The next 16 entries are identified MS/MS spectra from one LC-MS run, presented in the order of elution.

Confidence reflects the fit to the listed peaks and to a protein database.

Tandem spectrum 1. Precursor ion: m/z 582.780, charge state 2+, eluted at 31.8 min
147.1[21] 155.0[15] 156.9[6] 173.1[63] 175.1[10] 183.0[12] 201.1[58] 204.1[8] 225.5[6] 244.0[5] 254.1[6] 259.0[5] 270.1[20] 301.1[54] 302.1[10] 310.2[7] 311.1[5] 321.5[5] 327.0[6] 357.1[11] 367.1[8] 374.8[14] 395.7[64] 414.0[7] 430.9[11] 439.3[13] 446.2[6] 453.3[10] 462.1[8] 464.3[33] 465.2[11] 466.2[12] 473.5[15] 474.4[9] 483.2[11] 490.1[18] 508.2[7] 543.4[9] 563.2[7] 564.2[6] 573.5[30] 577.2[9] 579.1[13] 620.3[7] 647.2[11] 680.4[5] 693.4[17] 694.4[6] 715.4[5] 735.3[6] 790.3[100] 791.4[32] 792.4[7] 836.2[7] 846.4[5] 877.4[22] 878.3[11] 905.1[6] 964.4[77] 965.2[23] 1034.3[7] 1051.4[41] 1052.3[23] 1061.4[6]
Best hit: LSSSPNDYPGK, 0.99
Mods: none | Bonds covered: 9 of 10 | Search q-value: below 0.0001 | Source protein: Outer membrane efflux protein (HMPREF0389_01547, D6GTV8) | Residues: 71-81 | Protein's organism: Filifactor alocis
Matched peaks:
147.1: y(1)
204.1: y(2)
301.1: y(3)
464.3: y(4)
693.4: y(6)
790.3: y(7)
395.7: y(7)++
877.4: y(8)
439.3: y(8)++
964.4: y(9)
1051.4: y(10)
201.1: b(2)
446.2: y(4)-H2O
1034.3: y(10)-NH3
183.0: b(2)-H2O
270.1: b(3)-H2O
357.1: b(4)-H2O
846.4: b(8)-H2O
173.1: a(2)
573.5: p-H2O++
465.2: y(4) 13C
694.4: y(6) 13C
791.4: y(7) 13C
878.3: y(8) 13C
965.2: y(9) 13C
1052.3: y(10) 13C

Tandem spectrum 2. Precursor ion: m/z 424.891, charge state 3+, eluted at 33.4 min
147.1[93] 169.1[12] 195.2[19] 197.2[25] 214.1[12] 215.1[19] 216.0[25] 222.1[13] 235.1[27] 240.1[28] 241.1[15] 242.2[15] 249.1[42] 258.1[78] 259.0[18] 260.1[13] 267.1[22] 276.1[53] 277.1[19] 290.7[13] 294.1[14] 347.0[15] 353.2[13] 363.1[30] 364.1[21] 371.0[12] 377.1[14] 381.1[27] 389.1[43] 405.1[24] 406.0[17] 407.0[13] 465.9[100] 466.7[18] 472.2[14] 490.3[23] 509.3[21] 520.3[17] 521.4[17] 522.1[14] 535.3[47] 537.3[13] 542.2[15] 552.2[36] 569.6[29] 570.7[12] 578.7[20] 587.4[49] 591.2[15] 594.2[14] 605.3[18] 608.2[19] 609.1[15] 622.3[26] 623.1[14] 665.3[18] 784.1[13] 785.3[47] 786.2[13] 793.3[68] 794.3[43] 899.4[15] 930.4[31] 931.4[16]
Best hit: VNEHGAIYIEK, 0.99
Mods: none | Bonds covered: 8 of 10 | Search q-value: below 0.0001 | Source protein: Asp23/Gls24 family envelope stress response protein (HMPREF0389_00869, D6GQ94) | Residues: 6-16 | Protein's organism: Filifactor alocis
Matched peaks:
147.1: y(1)
276.1: y(2)
389.1: y(3)
195.2: y(3)++
552.2: y(4)
665.3: y(5)
793.3: y(7)
930.4: y(8)
465.9: y(8)++
587.4: y(10)++
608.2: b(6)
258.1: y(2)-H2O
490.3: b(9)-H2O++
794.3: y(7) 13C
931.4: y(8) 13C

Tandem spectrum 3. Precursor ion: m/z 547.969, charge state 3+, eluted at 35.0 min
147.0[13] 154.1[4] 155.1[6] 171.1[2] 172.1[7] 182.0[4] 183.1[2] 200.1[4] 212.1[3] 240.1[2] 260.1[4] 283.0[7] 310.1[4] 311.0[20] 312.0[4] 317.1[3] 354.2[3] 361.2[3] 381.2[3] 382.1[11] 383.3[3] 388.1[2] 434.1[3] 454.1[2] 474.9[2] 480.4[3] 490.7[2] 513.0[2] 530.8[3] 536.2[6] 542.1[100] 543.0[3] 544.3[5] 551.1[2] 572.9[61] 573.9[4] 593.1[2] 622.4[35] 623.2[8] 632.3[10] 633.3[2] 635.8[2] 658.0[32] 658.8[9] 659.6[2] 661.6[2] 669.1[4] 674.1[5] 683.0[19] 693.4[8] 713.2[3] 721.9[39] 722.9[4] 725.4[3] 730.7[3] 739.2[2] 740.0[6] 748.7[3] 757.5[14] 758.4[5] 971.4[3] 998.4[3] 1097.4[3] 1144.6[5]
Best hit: QAGAAVGSSRPVAETLK, 0.99
Mods: none | Bonds covered: 8 of 16 | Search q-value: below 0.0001 | Source protein: Rubredoxin (HMPREF0389_01462, D6GTM4) | Residues: 467-483 | Protein's organism: Filifactor alocis
Matched peaks:
147.0: y(1)
260.1: y(2)
361.2: y(3)
1144.6: y(11)
572.9: y(11)++
622.4: y(12)++
658.0: y(13)++
693.4: y(14)++
721.9: y(15)++
200.1: b(2)
182.0: b(2)-H2O
240.1: b(3)-NH3
310.1: b(4)-H2O
311.0: b(4)-NH3
381.2: b(5)-H2O
382.1: b(5)-NH3
632.3: b(14)-H2O++
683.0: b(15)-H2O++
172.1: a(2)
757.5: y(7) or y(16)++
542.1: p-H2O+++
383.3: b(5)-NH3 13C

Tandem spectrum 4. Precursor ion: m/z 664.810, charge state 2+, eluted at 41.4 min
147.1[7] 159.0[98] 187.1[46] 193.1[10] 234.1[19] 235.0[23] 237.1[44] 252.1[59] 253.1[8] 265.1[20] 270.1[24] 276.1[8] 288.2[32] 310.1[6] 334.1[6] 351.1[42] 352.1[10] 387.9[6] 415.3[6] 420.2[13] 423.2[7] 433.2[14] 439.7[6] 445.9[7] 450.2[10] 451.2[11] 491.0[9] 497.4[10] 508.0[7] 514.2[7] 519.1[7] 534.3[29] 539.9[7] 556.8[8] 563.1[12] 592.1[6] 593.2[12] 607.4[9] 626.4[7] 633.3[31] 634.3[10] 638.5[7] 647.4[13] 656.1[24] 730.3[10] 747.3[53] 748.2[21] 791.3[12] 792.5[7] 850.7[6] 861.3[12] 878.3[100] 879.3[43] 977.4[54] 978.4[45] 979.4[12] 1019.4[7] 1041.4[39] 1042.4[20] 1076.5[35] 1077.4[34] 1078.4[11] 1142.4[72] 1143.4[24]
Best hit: SVTYMNVNGESK, 0.99
Mods: none | Bonds covered: 9 of 11 | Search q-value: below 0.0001 | Source protein: VanW-like protein (HMPREF0389_00072, D6GR68) | Residues: 402-413 | Protein's organism: Filifactor alocis
Matched peaks:
147.1: y(1)
234.1: y(2)
420.2: y(4)
534.3: y(5)
633.3: y(6)
747.3: y(7)
878.3: y(8)
439.7: y(8)++
1041.4: y(9)
1142.4: y(10)
187.1: b(2)
288.2: b(3)
451.2: b(4)
730.3: y(7)-NH3
861.3: y(8)-NH3
270.1: b(3)-H2O
433.2: b(4)-H2O
159.0: a(2)
423.2: a(4)
656.1: p-H2O++
634.3: y(6) 13C
748.2: y(7) 13C
879.3: y(8) 13C
1042.4: y(9) 13C
1143.4: y(10) 13C

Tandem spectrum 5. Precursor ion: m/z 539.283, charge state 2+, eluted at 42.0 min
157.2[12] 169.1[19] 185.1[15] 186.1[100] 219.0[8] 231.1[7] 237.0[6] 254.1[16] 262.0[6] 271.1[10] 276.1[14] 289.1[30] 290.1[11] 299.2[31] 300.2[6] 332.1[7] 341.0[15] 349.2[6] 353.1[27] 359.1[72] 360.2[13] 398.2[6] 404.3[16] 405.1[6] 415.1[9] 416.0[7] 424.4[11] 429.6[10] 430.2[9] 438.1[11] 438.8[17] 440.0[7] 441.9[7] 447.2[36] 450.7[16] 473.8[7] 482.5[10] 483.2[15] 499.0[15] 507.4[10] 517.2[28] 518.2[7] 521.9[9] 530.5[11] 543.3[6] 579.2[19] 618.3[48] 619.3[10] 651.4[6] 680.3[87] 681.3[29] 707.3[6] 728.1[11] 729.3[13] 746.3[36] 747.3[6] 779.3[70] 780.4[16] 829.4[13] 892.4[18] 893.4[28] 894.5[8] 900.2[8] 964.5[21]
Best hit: ANIVTGYPDK, 0.99
Mods: none | Bonds covered: 6 of 9 | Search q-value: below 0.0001 | Source protein: SLH domain-containing protein (HMPREF0389_01532, D6GTU3) | Residues: 196-205 | Protein's organism: Filifactor alocis
Matched peaks:
262.0: y(2)
359.1: y(3)
579.2: y(5)
680.3: y(6)
779.3: y(7)
892.4: y(8)
447.2: y(8)++
186.1: b(2)
299.2: b(3)
398.2: b(4)
169.1: b(2)-NH3
271.1: a(3)
360.2: y(3) 13C
681.3: y(6) 13C
780.4: y(7) 13C

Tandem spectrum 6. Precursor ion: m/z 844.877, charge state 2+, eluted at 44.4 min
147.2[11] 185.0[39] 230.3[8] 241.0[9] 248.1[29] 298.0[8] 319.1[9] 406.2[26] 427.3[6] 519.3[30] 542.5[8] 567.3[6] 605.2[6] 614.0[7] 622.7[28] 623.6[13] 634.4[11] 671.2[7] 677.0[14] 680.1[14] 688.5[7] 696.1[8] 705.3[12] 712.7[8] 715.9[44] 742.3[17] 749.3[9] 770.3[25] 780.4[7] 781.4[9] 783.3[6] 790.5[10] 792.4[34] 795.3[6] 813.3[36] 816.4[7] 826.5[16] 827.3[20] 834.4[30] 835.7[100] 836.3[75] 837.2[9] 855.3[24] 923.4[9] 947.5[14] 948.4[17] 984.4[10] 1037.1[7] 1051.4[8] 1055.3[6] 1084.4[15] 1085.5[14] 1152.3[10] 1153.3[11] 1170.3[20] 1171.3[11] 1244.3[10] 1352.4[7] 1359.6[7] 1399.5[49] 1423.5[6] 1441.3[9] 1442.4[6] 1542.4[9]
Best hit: EEADC(+57.02)HIEADISATK, 0.99
Mods: carbamidomethylation on C5 | Bonds covered: 14 of 14 | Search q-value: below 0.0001 | Source protein: 34 kDa membrane antigen (HMPREF0389_01277, D6GT39) | Residues: 94-108 | Protein's organism: Filifactor alocis
Matched peaks:
147.2: y(1)
248.1: y(2)
319.1: y(3)
406.2: y(4)
519.3: y(5)
634.4: y(6)
705.3: y(7)
834.4: y(8)
947.5: y(9)
1084.4: y(10)
622.7: y(11)++
1359.6: y(12)
715.9: y(13)++
780.4: y(14)++
605.2: b(5)
742.3: b(6)
855.3: b(7)
984.4: b(8)
1055.3: b(9)
1170.3: b(10)
816.4: y(8)-H2O
614.0: y(11)-H2O++
671.2: y(12)-H2O++
241.0: b(2)-H2O
1152.3: b(10)-H2O
1352.4: b(12)-H2O
1423.5: b(13)-H2O
827.3: a(7)
835.7: p-H2O++
1171.3: b(10) 13C

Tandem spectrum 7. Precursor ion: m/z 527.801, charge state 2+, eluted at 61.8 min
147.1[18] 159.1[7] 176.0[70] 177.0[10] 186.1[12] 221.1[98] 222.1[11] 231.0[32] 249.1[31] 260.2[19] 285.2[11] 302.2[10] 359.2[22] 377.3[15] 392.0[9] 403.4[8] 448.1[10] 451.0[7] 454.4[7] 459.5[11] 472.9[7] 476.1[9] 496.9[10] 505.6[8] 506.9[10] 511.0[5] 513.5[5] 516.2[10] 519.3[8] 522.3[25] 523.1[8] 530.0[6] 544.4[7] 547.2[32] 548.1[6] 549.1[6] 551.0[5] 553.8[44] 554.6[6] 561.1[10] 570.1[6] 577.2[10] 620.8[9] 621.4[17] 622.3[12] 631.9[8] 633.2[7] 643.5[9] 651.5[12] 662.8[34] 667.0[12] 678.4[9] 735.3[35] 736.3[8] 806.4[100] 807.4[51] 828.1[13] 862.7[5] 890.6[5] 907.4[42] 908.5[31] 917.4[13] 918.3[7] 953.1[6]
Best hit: FTANVYVLK, 0.99
Mods: none | Bonds covered: 8 of 8 | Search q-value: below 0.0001 | Source protein: Elongation factor Tu (tuf, E8RK92) | Residues: 308-316 | Protein's organism: Filifactor alocis
Matched peaks:
147.1: y(1)
260.2: y(2)
359.2: y(3)
522.3: y(4)
621.4: y(5)
735.3: y(6)
806.4: y(7)
907.4: y(8)
454.4: y(8)++
249.1: b(2)
231.0: b(2)-H2O
302.2: b(3)-H2O
516.2: b(5)-NH3
221.1: a(2)
523.1: y(4) 13C
736.3: y(6) 13C
807.4: y(7) 13C

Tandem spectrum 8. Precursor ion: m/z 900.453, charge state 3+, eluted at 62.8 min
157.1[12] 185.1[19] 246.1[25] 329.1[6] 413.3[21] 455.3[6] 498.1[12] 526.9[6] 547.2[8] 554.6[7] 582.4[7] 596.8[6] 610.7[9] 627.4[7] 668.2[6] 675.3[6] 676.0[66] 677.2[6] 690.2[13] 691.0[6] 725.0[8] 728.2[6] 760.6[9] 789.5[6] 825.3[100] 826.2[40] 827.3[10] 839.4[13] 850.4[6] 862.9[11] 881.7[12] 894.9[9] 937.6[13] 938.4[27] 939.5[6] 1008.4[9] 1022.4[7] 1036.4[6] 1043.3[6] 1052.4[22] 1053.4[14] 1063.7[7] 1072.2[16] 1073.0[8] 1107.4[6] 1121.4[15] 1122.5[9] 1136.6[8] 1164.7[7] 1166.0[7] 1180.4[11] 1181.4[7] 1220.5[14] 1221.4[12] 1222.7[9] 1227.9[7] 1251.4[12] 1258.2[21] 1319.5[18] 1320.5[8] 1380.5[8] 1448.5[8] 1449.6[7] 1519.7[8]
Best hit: IAADGEGASHLVVVEAQNLPTEHDAR, 0.99
Mods: none | Bonds covered: 21 of 25 | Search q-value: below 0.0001 | Source protein: Arginine biosynthesis bifunctional protein ArgJ (argJ, D6GTX8) | Residues: 272-297 | Protein's organism: Filifactor alocis
Matched peaks:
246.1: y(2)
498.1: y(4)
627.4: y(5)
728.2: y(6)
825.3: y(7)
413.3: y(7)++
938.4: y(8)
1052.4: y(9)
1180.4: y(10)
1251.4: y(11)
1380.5: y(12)
839.4: y(15)++
1008.4: y(18)++
1043.3: y(19)++
1072.2: y(20)++
1136.6: y(21)++
1222.7: y(23)++
1258.2: y(24)++
862.9: y(25)+++
185.1: b(2)
455.3: b(10)++
1022.4: b(11)
1121.4: b(12)
1220.5: b(13)
610.7: b(13)++
1319.5: b(14)
1448.5: b(15)
725.0: b(15)++
1519.7: b(16)
760.6: b(16)++
881.7: b(18)++
157.1: a(2) or y(1)-H2O
826.2: y(7) 13C
939.5: y(8) 13C
1053.4: y(9) 13C
1122.5: b(12) 13C
1181.4: y(10) 13C
1221.4: b(13) 13C
1320.5: b(14) 13C
1449.6: b(15) 13C

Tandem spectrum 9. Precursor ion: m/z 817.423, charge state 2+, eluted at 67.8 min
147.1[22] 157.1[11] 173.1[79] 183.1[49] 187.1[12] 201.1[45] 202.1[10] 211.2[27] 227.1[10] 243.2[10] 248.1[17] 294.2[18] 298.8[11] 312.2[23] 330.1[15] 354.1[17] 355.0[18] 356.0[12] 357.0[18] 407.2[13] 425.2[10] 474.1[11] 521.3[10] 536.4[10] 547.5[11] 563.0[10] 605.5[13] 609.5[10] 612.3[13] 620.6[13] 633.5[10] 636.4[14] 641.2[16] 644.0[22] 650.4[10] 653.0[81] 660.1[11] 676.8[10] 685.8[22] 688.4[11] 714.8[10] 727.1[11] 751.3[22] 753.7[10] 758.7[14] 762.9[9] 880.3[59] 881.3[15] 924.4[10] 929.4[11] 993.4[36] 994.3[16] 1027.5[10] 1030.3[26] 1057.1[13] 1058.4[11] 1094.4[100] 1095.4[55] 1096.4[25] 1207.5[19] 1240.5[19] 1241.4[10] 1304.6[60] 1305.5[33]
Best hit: SLEPITIEDM(+15.99)QITK, 0.99
Mods: oxidation on M10 | Bonds covered: 9 of 13 | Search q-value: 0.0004 | Source protein: CRISPR-associated protein, Csd2 family (HMPREF0389_01168, D6GST1) | Residues: 127-140 | Protein's organism: Filifactor alocis
Matched peaks:
147.1: y(1)
248.1: y(2)
751.3: y(6)
880.3: y(7)
993.4: y(8)
1094.4: y(9)
1207.5: y(10)
1304.6: y(11)
653.0: y(11)++
201.1: b(2)
330.1: b(3)
641.2: b(6)
183.1: b(2)-H2O
173.1: a(2)
881.3: y(7) 13C
994.3: y(8) 13C
1095.4: y(9) 13C
1305.5: y(11) 13C

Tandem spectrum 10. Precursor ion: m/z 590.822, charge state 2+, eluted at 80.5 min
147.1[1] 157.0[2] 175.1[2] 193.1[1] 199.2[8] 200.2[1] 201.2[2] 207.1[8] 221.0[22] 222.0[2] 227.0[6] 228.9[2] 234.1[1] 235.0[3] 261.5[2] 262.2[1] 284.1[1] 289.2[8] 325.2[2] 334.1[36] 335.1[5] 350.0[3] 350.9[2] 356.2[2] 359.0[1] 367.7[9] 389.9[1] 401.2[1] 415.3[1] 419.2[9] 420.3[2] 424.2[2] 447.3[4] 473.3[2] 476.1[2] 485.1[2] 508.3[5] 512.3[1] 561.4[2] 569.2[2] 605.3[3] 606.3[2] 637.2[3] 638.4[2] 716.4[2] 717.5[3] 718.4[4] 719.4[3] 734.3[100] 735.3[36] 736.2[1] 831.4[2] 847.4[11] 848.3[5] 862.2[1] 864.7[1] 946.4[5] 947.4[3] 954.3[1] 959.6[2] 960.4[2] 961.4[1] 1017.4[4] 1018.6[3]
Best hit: YGLIPEFVSR, 0.99
Mods: none | Bonds covered: 6 of 9 | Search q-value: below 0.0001 | Source protein: ATP-dependent Clp protease ATP-binding subunit ClpX (clpX, D6GU58) | Residues: 296-305 | Protein's organism: Filifactor alocis
Matched peaks:
508.3: y(4)
637.2: y(5)
734.3: y(6)
367.7: y(6)++
847.4: y(7)
424.2: y(7)++
1017.4: y(9)
221.0: b(2)
334.1: b(3)
447.3: b(4)
419.2: a(4)
735.3: y(6) 13C
848.3: y(7) 13C

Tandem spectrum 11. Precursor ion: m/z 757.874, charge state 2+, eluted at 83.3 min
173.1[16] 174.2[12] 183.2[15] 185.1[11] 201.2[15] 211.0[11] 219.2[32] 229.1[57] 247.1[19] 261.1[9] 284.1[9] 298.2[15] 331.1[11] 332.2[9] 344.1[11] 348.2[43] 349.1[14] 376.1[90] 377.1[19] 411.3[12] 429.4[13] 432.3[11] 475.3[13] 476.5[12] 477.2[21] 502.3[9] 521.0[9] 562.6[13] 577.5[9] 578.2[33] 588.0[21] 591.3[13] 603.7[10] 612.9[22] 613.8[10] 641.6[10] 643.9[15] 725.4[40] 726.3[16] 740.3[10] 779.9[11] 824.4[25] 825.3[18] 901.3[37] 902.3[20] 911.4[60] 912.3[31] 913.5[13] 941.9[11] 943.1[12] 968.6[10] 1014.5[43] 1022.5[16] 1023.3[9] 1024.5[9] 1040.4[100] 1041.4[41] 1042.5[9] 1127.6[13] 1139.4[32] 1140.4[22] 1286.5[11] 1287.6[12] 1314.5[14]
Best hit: IDFVESVFTESNK, 0.99
Mods: none | Bonds covered: 9 of 12 | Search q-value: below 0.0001 | Source protein: Cytosol non-specific dipeptidase (pepD, D6GPZ8) | Residues: 296-308 | Protein's organism: Filifactor alocis
Matched peaks:
261.1: y(2)
477.2: y(4)
578.2: y(5)
725.4: y(6)
824.4: y(7)
911.4: y(8)
1040.4: y(9)
521.0: y(9)++
1139.4: y(10)
1286.5: y(11)
643.9: y(11)++
229.1: b(2)
376.1: b(3)
475.3: b(4)
331.1: y(3)-NH3
211.0: b(2)-H2O
201.2: a(2)
348.2: y(3) or a(3)
377.1: b(3) 13C
726.3: y(6) 13C
912.3: y(8) 13C
1041.4: y(9) 13C
1140.4: y(10) 13C

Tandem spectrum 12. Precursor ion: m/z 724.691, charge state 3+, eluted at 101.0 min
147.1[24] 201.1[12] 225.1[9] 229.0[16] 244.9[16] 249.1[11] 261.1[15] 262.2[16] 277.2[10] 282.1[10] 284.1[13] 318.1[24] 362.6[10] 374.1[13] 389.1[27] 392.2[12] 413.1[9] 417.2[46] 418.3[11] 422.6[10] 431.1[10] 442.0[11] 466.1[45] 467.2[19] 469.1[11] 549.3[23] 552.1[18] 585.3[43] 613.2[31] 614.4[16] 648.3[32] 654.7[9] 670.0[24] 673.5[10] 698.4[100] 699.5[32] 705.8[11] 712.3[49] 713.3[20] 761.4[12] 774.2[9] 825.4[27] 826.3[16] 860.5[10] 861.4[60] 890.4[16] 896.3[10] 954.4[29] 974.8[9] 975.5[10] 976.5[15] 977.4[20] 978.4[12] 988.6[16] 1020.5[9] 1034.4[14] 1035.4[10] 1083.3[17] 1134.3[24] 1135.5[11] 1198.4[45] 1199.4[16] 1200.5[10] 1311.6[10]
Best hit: IM(+15.99)GVPAIYIDEELVM(+15.99)GFDK, 0.99
Mods: oxidation on M2 and oxidation on M15 | Bonds covered: 15 of 18 | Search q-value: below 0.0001 | Source protein: Glutaredoxin (HMPREF0389_00455, D6GS98) | Residues: 49-67 | Protein's organism: Filifactor alocis
Matched peaks:
147.1: y(1)
262.2: y(2)
466.1: y(4)
613.2: y(5)
712.3: y(6)
825.4: y(7)
954.4: y(8)
1083.3: y(9)
1198.4: y(10)
1311.6: y(11)
261.1: b(2)
318.1: b(3)
417.2: b(4)
585.3: b(6)
698.4: b(7)
861.4: b(8)
392.2: y(3)-NH3
418.3: b(4) 13C
467.2: y(4) 13C
614.4: y(5) 13C
699.5: b(7) 13C
713.3: y(6) 13C
826.3: y(7) 13C
1199.4: y(10) 13C

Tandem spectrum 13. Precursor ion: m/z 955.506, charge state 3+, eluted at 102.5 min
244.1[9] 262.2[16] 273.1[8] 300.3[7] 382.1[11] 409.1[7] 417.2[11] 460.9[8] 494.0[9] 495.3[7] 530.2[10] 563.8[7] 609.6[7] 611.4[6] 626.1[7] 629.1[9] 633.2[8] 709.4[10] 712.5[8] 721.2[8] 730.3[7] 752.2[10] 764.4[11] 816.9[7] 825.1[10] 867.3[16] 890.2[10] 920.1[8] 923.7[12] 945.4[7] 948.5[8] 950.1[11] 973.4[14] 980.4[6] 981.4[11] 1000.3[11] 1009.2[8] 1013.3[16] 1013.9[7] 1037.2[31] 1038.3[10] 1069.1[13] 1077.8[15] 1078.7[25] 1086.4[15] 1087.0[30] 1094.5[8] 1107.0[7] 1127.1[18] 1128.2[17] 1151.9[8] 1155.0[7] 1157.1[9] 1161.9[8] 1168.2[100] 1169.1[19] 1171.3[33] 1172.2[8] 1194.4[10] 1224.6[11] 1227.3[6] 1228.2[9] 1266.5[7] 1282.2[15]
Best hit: STNNIYVQVIDDVNRVTLVSASTLDK, 0.90
Mods: none | Bonds covered: 12 of 25 | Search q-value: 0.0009 | Source protein: Large ribosomal subunit protein uL18 (rplR, D6GQ56) | Residues: 36-61 | Protein's organism: Filifactor alocis
Matched peaks:
262.2: y(2)
721.2: y(7)
752.2: y(14)++
867.3: y(16)++
923.7: y(17)++
973.4: y(18)++
1037.2: y(19)++
1087.0: y(20)++
1168.2: y(21)++
1224.6: y(22)++
816.9: y(22)+++
1282.2: y(23)++
417.2: b(4)
530.2: b(5)
1151.9: b(21)++
244.1: y(2)-H2O
1077.8: y(20)-H2O++
764.4: a(7)

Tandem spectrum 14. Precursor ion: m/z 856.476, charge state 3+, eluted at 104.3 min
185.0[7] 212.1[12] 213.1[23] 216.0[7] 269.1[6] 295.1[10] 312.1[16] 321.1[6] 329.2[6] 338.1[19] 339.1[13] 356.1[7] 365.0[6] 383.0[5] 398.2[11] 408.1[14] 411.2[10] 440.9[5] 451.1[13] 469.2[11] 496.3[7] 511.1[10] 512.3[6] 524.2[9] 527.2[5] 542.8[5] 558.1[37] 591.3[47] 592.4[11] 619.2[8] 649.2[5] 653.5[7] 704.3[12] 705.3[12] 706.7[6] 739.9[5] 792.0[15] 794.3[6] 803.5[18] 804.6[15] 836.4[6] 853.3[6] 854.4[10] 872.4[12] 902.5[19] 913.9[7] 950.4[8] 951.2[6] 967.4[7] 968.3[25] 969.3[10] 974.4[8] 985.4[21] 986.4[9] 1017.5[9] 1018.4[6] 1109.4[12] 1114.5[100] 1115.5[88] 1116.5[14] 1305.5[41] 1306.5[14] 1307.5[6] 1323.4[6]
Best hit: NTLSINTQIPNGSIPDVVLPFSIK, 0.90
Mods: none | Bonds covered: 9 of 23 | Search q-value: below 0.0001 | Source protein: TFIIB-type zinc ribbon-containing protein (HMPREF0389_01375, D6GTD7) | Residues: 128-151 | Protein's organism: Filifactor alocis
Matched peaks:
591.3: y(5)
704.3: y(6)
803.5: y(7)
902.5: y(8)
1017.5: y(9)
1114.5: y(10)
558.1: y(10)++
792.0: y(15)++
216.0: b(2)
872.4: b(8)
985.4: b(9)
312.1: b(3)-NH3
398.2: b(4)-H2O
511.1: b(5)-H2O
854.4: b(8)-H2O
967.4: b(9)-H2O
592.4: y(5) 13C
986.4: b(9) 13C
1018.4: y(9) 13C
1115.5: y(10) 13C

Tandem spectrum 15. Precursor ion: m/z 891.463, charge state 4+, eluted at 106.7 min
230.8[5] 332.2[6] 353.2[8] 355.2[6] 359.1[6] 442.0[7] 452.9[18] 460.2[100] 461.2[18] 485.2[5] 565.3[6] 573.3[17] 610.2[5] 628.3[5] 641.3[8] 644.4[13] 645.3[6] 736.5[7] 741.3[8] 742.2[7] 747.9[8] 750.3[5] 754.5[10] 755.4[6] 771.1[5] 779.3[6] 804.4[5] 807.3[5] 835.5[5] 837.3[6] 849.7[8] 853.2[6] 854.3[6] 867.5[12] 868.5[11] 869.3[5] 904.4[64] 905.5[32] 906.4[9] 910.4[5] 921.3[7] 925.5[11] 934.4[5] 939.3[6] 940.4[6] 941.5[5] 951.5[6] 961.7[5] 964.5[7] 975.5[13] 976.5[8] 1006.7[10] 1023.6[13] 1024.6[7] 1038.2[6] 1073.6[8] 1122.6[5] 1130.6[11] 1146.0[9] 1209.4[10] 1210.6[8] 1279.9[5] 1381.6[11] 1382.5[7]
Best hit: AVSLAAQLIGVGDADIILAGGTESMSM(+15.99)APYAIPTSR, 0.85 or AVSLAAQLIGVGDADIILAGGTESM(+15.99)SMAPYAIPTSR, 0.05
Mods: oxidation on M27 | Bonds covered: 15 of 35 | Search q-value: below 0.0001 | Source protein: Acetyl-CoA acetyltransferase (HMPREF0389_00745, D6GPX2) | Residues: 94-129 | Protein's organism: Filifactor alocis
Matched peaks for the first candidate:
460.2: y(4)
230.8: y(4)++
573.3: y(5)
644.4: y(6)
807.3: y(7)
904.4: y(8)
452.9: y(8)++
975.5: y(9)
1122.6: y(10)
1209.4: y(11)
641.3: b(7)
754.5: b(8)
867.5: b(9)
1023.6: b(11)
1381.6: b(15)
747.9: b(16)++
925.5: b(20)++
353.2: b(4)-H2O
736.5: b(8)-H2O
485.2: a(6)
461.2: y(4) 13C
645.3: y(6) 13C
755.4: b(8) 13C
905.5: y(8) 13C
976.5: y(9) 13C
1024.6: b(11) 13C
1210.6: y(11) 13C
1382.5: b(15) 13C

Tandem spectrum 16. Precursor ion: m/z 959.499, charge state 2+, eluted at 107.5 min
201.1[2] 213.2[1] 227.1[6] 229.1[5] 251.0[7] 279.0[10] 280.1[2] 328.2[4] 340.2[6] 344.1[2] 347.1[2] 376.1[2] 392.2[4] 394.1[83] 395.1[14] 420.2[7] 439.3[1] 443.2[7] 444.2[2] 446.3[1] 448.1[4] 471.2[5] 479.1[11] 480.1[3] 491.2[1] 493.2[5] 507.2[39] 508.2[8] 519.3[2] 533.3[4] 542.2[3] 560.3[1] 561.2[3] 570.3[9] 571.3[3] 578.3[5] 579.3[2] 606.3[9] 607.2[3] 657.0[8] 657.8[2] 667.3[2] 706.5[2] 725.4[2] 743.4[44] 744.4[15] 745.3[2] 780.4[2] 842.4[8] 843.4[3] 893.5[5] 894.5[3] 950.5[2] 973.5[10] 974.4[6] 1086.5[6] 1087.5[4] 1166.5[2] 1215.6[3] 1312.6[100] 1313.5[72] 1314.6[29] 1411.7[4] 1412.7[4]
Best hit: DYDLVPEIMVPLIGSEK, 0.99
Mods: none | Bonds covered: 11 of 16 | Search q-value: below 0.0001 | Source protein: Pyruvate, phosphate dikinase (ppdK, D6GPQ7) | Residues: 695-711 | Protein's organism: Filifactor alocis
Matched peaks:
420.2: y(4)
533.3: y(5)
743.4: y(7)
842.4: y(8)
973.5: y(9)
1086.5: y(10)
1215.6: y(11)
1312.6: y(12)
657.0: y(12)++
1411.7: y(13)
279.0: b(2)
394.1: b(3)
507.2: b(4)
606.3: b(5)
376.1: b(3)-H2O
251.0: a(2)
479.1: a(4)
578.3: a(5)
395.1: b(3) 13C
508.2: b(4) 13C
607.2: b(5) 13C
744.4: y(7) 13C
843.4: y(8) 13C
974.4: y(9) 13C
1087.5: y(10) 13C
1313.5: y(12) 13C
1412.7: y(13) 13C

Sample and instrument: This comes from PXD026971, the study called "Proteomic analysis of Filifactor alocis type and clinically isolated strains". Species: Filifactor alocis. Conditions of this sample: material: cells; medium: fastidious anaerobe agar; time: 3 days; extract: tryptic digest (PreOmics iST). Proteolysis: trypsin. MS instrument: Orbitrap Fusion | fragmentation: HCD. The fragment scans are low resolution (about ±0.5 m/z).